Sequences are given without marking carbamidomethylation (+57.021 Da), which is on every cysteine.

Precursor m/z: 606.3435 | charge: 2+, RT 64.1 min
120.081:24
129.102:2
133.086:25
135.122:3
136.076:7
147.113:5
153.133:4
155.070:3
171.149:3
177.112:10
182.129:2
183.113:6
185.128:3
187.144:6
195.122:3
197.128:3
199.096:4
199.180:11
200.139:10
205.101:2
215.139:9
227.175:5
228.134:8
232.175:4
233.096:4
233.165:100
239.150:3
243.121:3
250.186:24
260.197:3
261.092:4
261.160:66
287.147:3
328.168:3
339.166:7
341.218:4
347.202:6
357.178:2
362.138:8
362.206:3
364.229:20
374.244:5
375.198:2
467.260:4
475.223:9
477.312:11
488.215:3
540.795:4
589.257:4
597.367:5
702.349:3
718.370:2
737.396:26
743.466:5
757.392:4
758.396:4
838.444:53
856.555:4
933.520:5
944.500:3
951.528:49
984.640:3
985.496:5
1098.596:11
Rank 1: LFLTMEINPK(+6.02) [0.99]
Modifications: a heavy SILAC label on K10
Precursor mass error: -0.2 ppm
Intensity explained: 77%
Bond coverage: 8 of 9
Species: Homo sapiens
Precursor neutral mass: 1210.672 Da
Stretches of unproven order: M5-E6
Matched peaks:
153.13 → y(1) +K(+6.02)
250.19 → y(2) +P
364.23 → y(3) +N
477.31 → y(4) +I
737.40 → y(6) +ME
838.44 → y(7) +T
951.53 → y(8) +L
1098.60 → y(9) +F
261.16 → b(2) +LF
374.24 → b(3) +L
135.12 → y(1)-H2O
232.18 → y(2)-H2O
347.20 → y(3)-NH3
933.52 → y(8)-H2O
467.26 → y(8)-H2O++
540.80 → y(9)-H2O++
944.50 → b(8)-H2O
233.17 → a(2)
187.14 → int(LT-CO)
197.13 → int(LT-H2O)
200.14 → int(IN-CO)
205.10 → int(TM-CO)
215.14 → int(LT)
228.13 → int(IN)
233.10 → int(TM)
261.09 → int(ME)
339.17 → int(EIN-H2O)
357.18 → int(EIN)
362.14 → int(TME)
362.21 → int(FLT)
475.22 → int(LTME)
488.22 → int(MEIN)
120.08 → imm F

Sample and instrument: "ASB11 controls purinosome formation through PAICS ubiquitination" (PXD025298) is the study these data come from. The analysed material came from Homo sapiens. Cleavage enzyme: trypsin. Tandem mass spectra were obtained by HCD.